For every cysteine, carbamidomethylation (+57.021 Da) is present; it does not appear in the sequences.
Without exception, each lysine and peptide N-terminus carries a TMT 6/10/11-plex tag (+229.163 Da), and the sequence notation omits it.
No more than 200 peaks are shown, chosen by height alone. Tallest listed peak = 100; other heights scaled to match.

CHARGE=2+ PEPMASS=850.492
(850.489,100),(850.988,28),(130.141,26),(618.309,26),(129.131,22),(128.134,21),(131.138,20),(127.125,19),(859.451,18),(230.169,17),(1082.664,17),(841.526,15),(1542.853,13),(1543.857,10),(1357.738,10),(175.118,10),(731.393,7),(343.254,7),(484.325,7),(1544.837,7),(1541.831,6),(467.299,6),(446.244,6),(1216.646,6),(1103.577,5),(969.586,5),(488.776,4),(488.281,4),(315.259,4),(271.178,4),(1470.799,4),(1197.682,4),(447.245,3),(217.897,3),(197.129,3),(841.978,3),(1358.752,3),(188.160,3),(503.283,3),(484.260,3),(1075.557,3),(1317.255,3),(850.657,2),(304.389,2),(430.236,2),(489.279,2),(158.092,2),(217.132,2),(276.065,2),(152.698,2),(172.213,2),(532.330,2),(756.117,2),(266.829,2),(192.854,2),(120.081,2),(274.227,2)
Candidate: LCDIQPFLPVLR
Confidence: confident, 99%
Lower-ranked matches: nothing close
Modifications: only the fixed ones; Calculated monoisotopic mass: 1698.9694 Da; Precursor neutral mass: 1698.969 Da; Order not shown by the fragments: P6-F7, P9-L11
Peaks accounted for:
y1	175.118
y4	484.325
y7	841.526
y8	969.586
y9	1082.664
y10	1197.682
y11	1357.738
b1	343.254
b2	503.283
b3	618.309
b4	731.393
b5	859.451
b7	1103.577
b8	1216.646
y1-NH3	158.092
y2-NH3	271.178
y4-NH3	467.299
a1	315.259
p-NH3++	841.978
p++	850.489
internal PV	197.129
internal CD	276.065
Imm-F	120.081
whole tag	230.169
tag reporter	127.125
tag reporter	128.134
tag reporter	129.131
tag reporter	130.141
tag reporter	131.138
p++ isotope	850.988
y11 isotope	1358.752

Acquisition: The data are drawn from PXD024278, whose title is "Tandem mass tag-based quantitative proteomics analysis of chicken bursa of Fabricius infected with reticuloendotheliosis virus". Taxon: Gallus gallus. Conditions of this sample: strain: specific-pathogen-free chicken; material: bursa of Fabricius; fraction: 5. The proteins were cleaved with trypsin. Fragmentation: HCD; instrument: Q Exactive Plus.